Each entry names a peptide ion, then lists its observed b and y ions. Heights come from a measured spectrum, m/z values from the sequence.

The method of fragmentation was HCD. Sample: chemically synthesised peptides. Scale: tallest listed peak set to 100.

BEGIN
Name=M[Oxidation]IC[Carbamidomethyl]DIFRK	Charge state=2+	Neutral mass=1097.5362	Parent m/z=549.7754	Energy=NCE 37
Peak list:
147.113=5 "y1"
261.127=12 "b2"
282.187=2 "y4++"
303.214=9 "y2"
339.700=1 "y5++"
419.716=12 "y6++"
421.157=5 "b3"
450.282=18 "y3"
476.258=4 "y7++"
536.184=4 "b4"
563.366=39 "y4"
678.393=34 "y5"
838.424=100 "y6"
951.508=13 "y7"
END

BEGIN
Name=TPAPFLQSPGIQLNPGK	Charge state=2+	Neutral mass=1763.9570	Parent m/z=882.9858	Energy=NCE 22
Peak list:
147.113=9 "y1"
199.108=12 "b2"
270.145=22 "b3"
301.187=93 "y3"
415.230=16 "y4"
514.266=8 "b5"
528.314=11 "y5"
627.350=20 "b6"
656.373=16 "y6"
748.417=88 "y14++"
755.409=18 "b7"
783.936=45 "y15++"
826.478=5 "y8"
832.462=11 "y16++"
842.441=52 "b8"
923.531=100 "y9"
1010.563=23 "y10"
1109.599=13 "b11"
1138.621=15 "y11"
1251.706=10 "y12"
1350.742=8 "b13"
1464.785=30 "b14"
1495.827=11 "y14"
END

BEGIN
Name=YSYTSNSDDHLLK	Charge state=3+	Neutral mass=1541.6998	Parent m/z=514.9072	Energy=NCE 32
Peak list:
147.113=47 "y1"
251.103=100 "b2"
255.674=5 "y4++"
260.197=37 "y2"
313.187=5 "y5++"
373.281=16 "y3"
414.217=8 "y7++"
471.238=16 "y8++"
510.340=34 "y4"
514.754=32 "y9++"
565.278=50 "y10++"
625.367=21 "y5"
646.810=16 "y11++"
690.326=11 "y12++"
740.394=29 "y6"
827.426=55 "y7"
941.469=47 "y8"
1028.501=89 "y9"
1129.548=50 "y10"
END

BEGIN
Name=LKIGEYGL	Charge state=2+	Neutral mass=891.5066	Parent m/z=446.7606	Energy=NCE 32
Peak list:
132.102=100 "y1"
189.123=90 "y2"
242.186=44 "b2"
352.187=42 "y3"
355.270=18 "b3"
412.292=6 "b4"
481.229=1 "y4"
538.251=4 "y5"
541.334=11 "b5"
651.335=8 "y6"
704.398=7 "b6"
761.419=18 "b7"
779.430=43 "y7"
END

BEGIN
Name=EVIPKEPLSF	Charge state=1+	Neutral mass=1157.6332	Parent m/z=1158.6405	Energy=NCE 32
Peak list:
229.118=17 "b2"
253.118=8 "y2"
342.202=4 "b3"
366.202=3 "y3"
463.255=52 "y4"
567.350=4 "b5"
592.298=8 "y5"
696.393=48 "b6"
720.393=6 "y6"
793.445=4 "b7"
817.445=100 "y7"
906.529=3 "b8"
930.529=8 "y8"
END